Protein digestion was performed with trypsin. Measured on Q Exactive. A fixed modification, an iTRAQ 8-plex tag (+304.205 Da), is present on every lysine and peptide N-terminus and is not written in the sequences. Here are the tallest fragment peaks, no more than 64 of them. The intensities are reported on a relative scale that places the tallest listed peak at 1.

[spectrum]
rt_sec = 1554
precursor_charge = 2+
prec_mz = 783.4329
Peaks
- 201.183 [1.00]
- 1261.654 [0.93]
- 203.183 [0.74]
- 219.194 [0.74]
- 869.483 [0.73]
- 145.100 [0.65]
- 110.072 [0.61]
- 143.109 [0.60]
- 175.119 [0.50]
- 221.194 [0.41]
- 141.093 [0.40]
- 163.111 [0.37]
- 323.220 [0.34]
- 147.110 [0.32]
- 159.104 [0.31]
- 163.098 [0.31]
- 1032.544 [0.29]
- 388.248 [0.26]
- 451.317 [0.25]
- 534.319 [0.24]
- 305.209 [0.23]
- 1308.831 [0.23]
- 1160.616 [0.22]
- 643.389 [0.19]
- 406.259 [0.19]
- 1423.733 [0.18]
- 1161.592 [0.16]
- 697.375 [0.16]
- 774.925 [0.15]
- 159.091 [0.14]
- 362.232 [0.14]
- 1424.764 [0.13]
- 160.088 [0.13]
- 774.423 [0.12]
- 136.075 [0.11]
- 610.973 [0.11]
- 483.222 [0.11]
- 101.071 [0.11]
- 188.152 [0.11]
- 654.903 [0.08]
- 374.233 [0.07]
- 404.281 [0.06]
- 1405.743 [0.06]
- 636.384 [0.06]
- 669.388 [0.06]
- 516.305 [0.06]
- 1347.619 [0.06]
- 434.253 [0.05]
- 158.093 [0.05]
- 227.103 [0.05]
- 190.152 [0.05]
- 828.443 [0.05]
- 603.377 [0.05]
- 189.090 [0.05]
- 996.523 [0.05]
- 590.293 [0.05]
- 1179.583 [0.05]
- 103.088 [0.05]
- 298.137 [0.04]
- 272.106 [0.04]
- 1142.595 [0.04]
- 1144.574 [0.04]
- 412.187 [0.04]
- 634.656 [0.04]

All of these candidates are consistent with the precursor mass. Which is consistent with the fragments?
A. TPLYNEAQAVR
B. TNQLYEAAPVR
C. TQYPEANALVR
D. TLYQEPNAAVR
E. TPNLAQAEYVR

Select C (TQYPEANALVR). b and y ions that find a matching peak: 3 for A, 3 for B, 9 for C, 3 for D and 3 for E.

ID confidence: confident
Identified fragments: [(175.119, "y1 +R"), (643.389, "y6"), (869.483, "y8 +PE"), (1032.544, "y9 +Y"), (1160.616, "y10 +Q"), (406.259, "b1 +T"), (534.319, "b2 +Q"), (697.375, "b3 +Y"), (1179.583, "b8"), (158.093, "y1-17"), (1142.595, "y10-18"), (516.305, "b2-18"), (1161.592, "b8-18"), (669.388, "a3"), (774.423, "p-18^2"), (774.925, "p-17^2"), (298.137, "PEA internal"), (483.222, "PEANA internal"), (101.071, "immonium Q"), (136.075, "immonium Y")]